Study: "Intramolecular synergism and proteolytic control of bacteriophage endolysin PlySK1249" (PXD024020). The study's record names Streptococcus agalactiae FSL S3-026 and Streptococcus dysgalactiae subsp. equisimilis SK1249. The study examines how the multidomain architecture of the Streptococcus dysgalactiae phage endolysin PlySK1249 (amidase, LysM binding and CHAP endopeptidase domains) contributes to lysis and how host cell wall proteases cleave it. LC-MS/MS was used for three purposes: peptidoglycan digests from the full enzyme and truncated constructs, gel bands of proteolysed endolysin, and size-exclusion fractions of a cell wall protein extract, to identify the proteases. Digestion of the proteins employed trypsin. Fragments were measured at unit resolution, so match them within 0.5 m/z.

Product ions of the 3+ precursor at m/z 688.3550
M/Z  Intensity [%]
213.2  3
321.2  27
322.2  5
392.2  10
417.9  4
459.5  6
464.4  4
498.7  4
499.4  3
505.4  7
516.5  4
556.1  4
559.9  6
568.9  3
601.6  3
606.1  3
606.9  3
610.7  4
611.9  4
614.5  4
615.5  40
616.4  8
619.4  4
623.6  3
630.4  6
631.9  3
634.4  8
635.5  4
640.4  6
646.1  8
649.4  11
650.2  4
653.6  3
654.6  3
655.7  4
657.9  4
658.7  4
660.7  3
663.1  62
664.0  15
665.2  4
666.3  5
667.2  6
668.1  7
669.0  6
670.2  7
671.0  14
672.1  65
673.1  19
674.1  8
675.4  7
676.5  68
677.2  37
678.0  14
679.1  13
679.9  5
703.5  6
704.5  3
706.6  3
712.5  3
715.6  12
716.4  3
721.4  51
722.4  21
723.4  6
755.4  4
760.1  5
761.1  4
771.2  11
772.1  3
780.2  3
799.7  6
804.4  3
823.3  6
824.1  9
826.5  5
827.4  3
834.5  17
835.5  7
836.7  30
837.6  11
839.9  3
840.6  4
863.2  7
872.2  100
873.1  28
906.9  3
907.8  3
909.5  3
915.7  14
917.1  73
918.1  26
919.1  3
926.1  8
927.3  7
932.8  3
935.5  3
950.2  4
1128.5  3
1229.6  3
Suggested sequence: VLGEQLDATSNTISEIASSK
Est. probability: 99%
Not ruled out: none
Modified residues: none
Monoisotopic mass: 2062.0430 Da
Precursor error: +0.1 ppm
Matched intensity: 55%
Protein: Phage tail protein (WA04_12135, A0A837KW49)
Residues: 86-105
Peak assignments:
213.2 b2
321.2 y3
392.2 y4
505.4 y5
568.9 y11^2
615.5 b12^2
619.4 y12^2
634.4 y6
635.5 y6 M+1
640.4 b6
663.1 b13-18^2
672.1 b13^2
712.5 y14^2
715.6 b14^2
721.4 y7
722.4 y7 M+1
755.4 b7
771.2 b15-18^2
824.1 y16-18^2
826.5 b8
827.4 b8 M+1
834.5 y8
835.5 y8 M+1
836.7 b16^2
872.2 b17^2
909.5 b9-18
915.7 b18^2
917.1 y18-18^2
926.1 y18^2
935.5 y9
1128.5 b11
1229.6 b12